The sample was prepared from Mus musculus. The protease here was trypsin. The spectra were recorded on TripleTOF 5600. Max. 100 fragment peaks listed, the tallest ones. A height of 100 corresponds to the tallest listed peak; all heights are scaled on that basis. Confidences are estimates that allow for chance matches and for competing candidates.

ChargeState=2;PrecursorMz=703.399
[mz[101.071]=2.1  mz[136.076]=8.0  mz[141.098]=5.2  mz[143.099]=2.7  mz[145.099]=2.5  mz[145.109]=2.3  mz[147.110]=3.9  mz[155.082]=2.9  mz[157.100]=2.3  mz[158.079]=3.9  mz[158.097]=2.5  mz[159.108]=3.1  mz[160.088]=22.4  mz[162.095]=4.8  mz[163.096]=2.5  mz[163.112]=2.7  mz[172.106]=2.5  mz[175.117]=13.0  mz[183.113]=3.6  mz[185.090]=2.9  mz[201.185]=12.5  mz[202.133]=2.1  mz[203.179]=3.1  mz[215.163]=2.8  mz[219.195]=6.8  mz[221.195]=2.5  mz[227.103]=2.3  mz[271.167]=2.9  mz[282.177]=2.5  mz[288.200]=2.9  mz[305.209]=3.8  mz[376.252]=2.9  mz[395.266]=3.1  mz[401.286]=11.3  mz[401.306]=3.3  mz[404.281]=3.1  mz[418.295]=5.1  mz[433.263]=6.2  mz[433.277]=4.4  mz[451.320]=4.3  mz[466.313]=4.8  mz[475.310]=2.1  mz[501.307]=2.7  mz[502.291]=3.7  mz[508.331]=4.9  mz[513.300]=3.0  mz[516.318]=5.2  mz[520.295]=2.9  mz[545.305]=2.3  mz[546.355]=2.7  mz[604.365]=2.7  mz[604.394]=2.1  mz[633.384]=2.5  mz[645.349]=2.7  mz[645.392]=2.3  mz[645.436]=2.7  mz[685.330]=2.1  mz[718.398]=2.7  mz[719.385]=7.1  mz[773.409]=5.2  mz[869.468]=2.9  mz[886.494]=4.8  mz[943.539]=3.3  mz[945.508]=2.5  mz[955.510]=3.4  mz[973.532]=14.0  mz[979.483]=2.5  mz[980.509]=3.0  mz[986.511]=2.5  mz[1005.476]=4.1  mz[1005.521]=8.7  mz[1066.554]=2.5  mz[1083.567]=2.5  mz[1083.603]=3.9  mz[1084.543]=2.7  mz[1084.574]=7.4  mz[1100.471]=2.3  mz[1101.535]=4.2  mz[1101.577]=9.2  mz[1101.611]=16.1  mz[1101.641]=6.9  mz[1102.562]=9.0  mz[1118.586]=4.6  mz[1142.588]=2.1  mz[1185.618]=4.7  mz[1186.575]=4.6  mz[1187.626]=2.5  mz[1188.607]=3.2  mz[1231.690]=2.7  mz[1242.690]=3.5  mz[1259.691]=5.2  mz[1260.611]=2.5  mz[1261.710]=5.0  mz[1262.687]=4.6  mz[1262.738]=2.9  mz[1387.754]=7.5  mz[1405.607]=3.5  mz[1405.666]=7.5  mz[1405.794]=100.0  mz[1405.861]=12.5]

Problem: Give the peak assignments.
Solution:
y(1) +R 175.117
y(2) +L 288.200
y(3) +L 401.286
y(4) +D 516.318
y(5) +E 645.349
y(6) +Q 773.409
y(7) +L 886.494
y(8) +S 973.532
b(1) +[iTRAQ8plex]-Q 433.277
b(2) +S 520.295
b(3) +L 633.384
b(6) +QED 1005.521
b(7) +L 1118.586
b(8) +L 1231.690
y(7)-NH3 869.468
y(8)-H2O 955.510
b(2)-H2O 502.291
b(7)-NH3 1101.577
precursor 1405.794
Q immonium 101.071
cleaved tag 305.209

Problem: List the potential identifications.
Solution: [iTRAQ8plex]-QSLQEDLLR - almost certain, 99%

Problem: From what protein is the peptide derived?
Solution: DNA mismatch repair protein Msh2 (Msh2, P43247), residues 374 to 382.